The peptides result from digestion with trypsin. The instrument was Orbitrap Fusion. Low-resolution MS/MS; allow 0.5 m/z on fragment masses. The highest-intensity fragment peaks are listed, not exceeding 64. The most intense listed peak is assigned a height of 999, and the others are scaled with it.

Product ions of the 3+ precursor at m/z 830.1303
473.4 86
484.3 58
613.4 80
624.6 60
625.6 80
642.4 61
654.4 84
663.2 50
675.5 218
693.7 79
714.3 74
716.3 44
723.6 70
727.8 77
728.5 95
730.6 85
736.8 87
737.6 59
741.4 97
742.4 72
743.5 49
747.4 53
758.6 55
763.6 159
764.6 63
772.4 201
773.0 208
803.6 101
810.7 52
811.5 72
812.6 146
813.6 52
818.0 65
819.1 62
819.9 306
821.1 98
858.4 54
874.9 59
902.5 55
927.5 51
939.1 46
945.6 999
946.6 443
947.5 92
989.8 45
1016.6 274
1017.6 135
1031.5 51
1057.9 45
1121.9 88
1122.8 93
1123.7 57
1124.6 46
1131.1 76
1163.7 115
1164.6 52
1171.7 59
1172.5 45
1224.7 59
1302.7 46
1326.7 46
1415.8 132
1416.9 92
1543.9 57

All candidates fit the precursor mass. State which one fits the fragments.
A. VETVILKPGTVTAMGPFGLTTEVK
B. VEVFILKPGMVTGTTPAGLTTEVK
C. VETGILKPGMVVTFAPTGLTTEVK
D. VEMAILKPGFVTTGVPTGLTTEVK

C, sequence VETGILKPGMVVTFAPTGLTTEVK. How many b and y ions does each candidate match? 6 for A, 8 for B, 18 for C and 12 for D.

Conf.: confident, 99%
Labelled peaks: y7 747.4 | y9 945.6 | y9++ 473.4 | y10 1016.6 | y11 1163.7 | b6 613.4 | b7 741.4 | b12 1224.7 | b14++ 736.8 | b15 1543.9 | b15++ 772.4 | b21++ 1057.9 | b23++ 1171.7 | y9-H2O 927.5 | b13-H2O++ 654.4 | b15-H2O++ 763.6 | y22-H2O++ or b22++ 1121.9 | y9 isotope 946.6 | y10 isotope 1017.6 | y11 isotope 1164.6